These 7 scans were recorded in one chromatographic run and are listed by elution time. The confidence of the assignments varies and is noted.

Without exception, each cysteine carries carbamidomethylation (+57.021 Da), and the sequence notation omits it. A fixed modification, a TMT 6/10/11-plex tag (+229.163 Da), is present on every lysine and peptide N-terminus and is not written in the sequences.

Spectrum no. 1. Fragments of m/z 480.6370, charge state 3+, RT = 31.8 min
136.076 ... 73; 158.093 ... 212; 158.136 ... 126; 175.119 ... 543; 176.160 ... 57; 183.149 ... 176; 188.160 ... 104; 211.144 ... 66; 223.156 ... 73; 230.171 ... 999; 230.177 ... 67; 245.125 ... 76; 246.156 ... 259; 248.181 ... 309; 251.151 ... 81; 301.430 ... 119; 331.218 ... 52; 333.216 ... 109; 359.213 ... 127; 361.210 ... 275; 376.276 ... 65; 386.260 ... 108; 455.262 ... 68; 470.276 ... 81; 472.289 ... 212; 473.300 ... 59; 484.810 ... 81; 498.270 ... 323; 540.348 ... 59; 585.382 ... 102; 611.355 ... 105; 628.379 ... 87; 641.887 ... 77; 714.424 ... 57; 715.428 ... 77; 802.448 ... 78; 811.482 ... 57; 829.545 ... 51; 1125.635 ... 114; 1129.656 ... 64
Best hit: MHLKPISR
Match probability: 0.99
Modifications: only the fixed ones
Molecular formula: C59[13C]8H116N16[15N]2O14S
Neutral mass: 1438.889 Da
Fragment annotation:
158.093: y1-NH3
175.119: y1
230.171: cleaved tag
245.125: y2-NH3
333.216: a1
361.210: b1
455.262: y4-NH3
470.276: a2
472.289: y4
484.810: b4++
498.270: b2
540.348: y7++
611.355: b3
829.545: y5

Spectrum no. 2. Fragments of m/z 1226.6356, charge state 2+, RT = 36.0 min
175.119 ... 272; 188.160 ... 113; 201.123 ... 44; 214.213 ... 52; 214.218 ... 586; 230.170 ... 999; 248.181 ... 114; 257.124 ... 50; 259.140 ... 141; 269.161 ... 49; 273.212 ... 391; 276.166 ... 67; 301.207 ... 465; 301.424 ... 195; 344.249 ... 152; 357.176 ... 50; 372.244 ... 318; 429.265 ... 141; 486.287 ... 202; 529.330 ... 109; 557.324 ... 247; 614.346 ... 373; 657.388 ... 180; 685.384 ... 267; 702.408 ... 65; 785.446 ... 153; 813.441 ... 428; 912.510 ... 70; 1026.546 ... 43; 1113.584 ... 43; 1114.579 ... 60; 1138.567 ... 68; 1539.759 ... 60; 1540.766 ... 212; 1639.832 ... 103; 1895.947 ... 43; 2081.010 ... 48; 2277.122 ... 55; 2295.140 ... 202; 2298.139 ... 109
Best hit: AAGGAGAQVGGSISSGSSASSVTVTR at M+1
Match probability: 0.40
Neutral mass: 2451.257 Da (M+1 peak)
Fragment annotation:
175.119: y1
201.123: int SI
230.170: cleaved tag
257.124: int GAQ
259.140: y2-NH3
273.212: a1
276.166: y2
301.207: b1
344.249: a2
372.244: b2
429.265: b3
486.287: b4
529.330: a5
557.324: b5
614.346: b6
657.388: a7
685.384: b7
785.446: a8
813.441: b8
912.510: b9
1026.546: b11
1113.584: b12
1114.579: b12 isotope
1138.567: y12
1539.759: y17
1540.766: y17 isotope

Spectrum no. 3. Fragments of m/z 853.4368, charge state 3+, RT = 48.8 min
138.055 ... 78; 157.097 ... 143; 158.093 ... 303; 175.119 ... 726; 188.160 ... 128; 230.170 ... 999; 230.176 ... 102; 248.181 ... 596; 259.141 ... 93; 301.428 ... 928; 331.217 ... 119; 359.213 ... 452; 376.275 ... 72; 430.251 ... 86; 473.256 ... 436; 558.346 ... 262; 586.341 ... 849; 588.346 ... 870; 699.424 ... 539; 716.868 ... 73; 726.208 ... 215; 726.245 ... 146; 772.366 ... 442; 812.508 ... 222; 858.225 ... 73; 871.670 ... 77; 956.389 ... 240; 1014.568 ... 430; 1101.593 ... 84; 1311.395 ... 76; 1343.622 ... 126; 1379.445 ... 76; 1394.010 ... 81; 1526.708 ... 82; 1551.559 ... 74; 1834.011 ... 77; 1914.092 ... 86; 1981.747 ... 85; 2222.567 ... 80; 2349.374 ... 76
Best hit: ENLLLSDSPPCRENDAIQTR at M+1
Match probability: 0.90
Modifications: only the fixed ones
Molecular formula: C103[13C]4H178N31[15N]O38S
Neutral mass: 2557.289 Da (M+1 peak)
Fragment annotation:
158.093: y1-NH3
175.119: y1
230.170: cleaved tag
259.141: y2-NH3
331.217: a1
359.213: b1
473.256: b2
558.346: a3
586.341: b3
588.346: y5
699.424: b4
772.366: y13++
812.508: b5
1014.568: b7
1101.593: b8
1526.708: y13-NH3

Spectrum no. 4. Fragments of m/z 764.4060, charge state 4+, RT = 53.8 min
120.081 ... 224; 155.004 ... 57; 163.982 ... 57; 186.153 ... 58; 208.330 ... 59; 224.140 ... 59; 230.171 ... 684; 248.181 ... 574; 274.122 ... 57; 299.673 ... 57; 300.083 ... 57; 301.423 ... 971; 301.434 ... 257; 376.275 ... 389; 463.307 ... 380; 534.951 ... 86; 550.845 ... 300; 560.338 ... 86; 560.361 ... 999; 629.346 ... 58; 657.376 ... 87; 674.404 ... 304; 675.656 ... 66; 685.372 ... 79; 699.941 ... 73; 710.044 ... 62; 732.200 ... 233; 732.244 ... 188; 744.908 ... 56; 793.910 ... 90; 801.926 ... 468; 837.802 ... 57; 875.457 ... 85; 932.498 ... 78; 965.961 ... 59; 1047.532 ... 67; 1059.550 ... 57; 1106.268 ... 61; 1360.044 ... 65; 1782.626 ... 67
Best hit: LRKEDEEEDFLDDSTVNPSK at M+1
Match probability: 0.90
Modifications: only the fixed ones
Molecular formula: C123[13C]12H216N29[15N]3O47
Neutral mass: 3053.595 Da (M+1 peak)
Fragment annotation:
120.081: imm. F
230.171: cleaved tag
376.275: y1
463.307: y2
534.951: b9+++
550.845: b5++
560.361: y3
657.376: y4-NH3
674.404: y4
801.926: b9++
875.457: b10++
1059.550: y8-NH3

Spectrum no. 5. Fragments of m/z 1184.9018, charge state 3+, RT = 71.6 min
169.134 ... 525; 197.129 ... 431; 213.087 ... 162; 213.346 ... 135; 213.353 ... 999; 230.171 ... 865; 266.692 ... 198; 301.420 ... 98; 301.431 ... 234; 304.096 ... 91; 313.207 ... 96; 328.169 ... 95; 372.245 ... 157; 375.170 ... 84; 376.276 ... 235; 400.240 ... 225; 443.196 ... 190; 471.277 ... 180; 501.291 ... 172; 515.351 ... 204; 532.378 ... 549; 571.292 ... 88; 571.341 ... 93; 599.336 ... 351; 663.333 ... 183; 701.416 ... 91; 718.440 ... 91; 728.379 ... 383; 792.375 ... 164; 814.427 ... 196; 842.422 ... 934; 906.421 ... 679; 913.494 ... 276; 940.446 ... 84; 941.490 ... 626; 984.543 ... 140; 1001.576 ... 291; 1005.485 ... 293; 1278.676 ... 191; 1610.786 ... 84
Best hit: M(+15.99)SAQENVPVMN(+0.98)GVAGPDSEDYNPWADRK
Match probability: 0.60
Not ruled out: M(+15.99)SAQENVPVMNGVAGPDSEDYNPWADRK at M+1, 0.10; M(+15.99)SAQENVPVMNGVAGPDSEDYN(+0.98)PWADRK, 0.05
Neutral mass: 3551.684 Da
Fragment annotation under the best match:
230.171: cleaved tag
266.692: y2++
304.096: int MN(+0.98)G
328.169: int PVM
376.276: y1
400.240: b2-CH4SO
443.196: int PVMN(+0.98)
471.277: b3-CH4SO
501.291: y6++
515.351: y2-NH3
532.378: y2
599.336: b4-CH4SO
663.333: b4
701.416: y4-NH3
718.440: y4
728.379: b5-CH4SO
792.375: b5
842.422: b6-CH4SO
906.421: b6
941.490: b7-CH4SO
984.543: y6-NH3
1001.576: y6
1005.485: b7
1278.676: y8

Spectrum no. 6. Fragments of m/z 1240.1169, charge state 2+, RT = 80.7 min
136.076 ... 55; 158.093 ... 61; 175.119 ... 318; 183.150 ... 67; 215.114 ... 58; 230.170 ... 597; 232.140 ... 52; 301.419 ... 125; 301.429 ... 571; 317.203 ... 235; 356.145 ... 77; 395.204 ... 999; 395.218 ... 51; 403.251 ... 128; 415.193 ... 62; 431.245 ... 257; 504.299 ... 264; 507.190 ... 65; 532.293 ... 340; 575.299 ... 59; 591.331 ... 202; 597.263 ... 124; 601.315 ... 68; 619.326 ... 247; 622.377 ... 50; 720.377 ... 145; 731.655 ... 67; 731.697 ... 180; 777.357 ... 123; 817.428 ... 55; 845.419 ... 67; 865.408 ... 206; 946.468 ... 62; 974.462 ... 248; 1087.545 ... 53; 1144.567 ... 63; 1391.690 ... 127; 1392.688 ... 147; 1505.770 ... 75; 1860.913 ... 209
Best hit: SNTSPEELGPLANQ(+0.98)LTSDYGR
Match probability: 0.45
Not ruled out: SNTSPEELGPLAN(+0.98)QLTSDYGR, 0.40
Localization is not certain.
Neutral mass: 2478.219 Da
Fragment annotation under the best match:
136.076: imm. Y
158.093: y1-NH3
175.119: y1
215.114: y2-NH3
230.170: cleaved tag
232.140: y2
317.203: b1
356.145: int PEE
395.204: y3
403.251: a2
431.245: b2
504.299: a3
532.293: b3
591.331: a4
597.263: y5
601.315: b4-H2O
619.326: b4
817.428: a6
845.419: b6
946.468: a7
974.462: b7
1087.545: b8
1144.567: b9
1505.770: y14
1860.913: y17

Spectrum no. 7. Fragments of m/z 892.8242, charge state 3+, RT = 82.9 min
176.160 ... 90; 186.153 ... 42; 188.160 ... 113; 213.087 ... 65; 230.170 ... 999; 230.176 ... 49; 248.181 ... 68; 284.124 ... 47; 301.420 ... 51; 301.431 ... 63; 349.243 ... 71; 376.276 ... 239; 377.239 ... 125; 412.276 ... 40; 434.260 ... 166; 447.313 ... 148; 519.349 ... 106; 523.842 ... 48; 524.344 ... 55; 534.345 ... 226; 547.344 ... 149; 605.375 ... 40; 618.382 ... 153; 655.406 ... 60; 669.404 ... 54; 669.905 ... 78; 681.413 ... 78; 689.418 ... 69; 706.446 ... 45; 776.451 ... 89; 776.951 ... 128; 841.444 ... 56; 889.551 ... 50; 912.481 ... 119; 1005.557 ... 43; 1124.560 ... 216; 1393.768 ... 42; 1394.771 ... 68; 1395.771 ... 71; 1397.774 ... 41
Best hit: FGIAAKYQVDPDACFSAK at M+1
Match probability: 0.99
Modifications: only the fixed ones
Molecular formula: C114[13C]12H194N25[15N]3O33S
Neutral mass: 2675.451 Da (M+1 peak)
Fragment annotation:
213.087: int DP
230.170: cleaved tag
284.124: int PDA
349.243: a1
376.276: y1
377.239: b1
434.260: b2
447.313: y2
519.349: a3
523.842: b6++
524.344: b6++ isotope
534.345: y3
547.344: b3
605.375: b7++
618.382: b4
669.404: b8++
669.905: b8++ isotope
681.413: y4
689.418: b5
776.451: b10++
776.951: b10++ isotope
841.444: y5
912.481: y6
1124.560: y8

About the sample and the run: Sample source (organism): Mus musculus. Conditions of this sample: run type: fraction series; material: hippocampus; time: 12 months of age; extract: RIPA-insoluble fraction (8 M urea, 2% SDS); tmt mix: wild type and N40K transgenic; fraction: 34. The protein sample was treated with trypsin for digestion. Mass spectrometer: Q Exactive HF. Fragmentation method: HCD.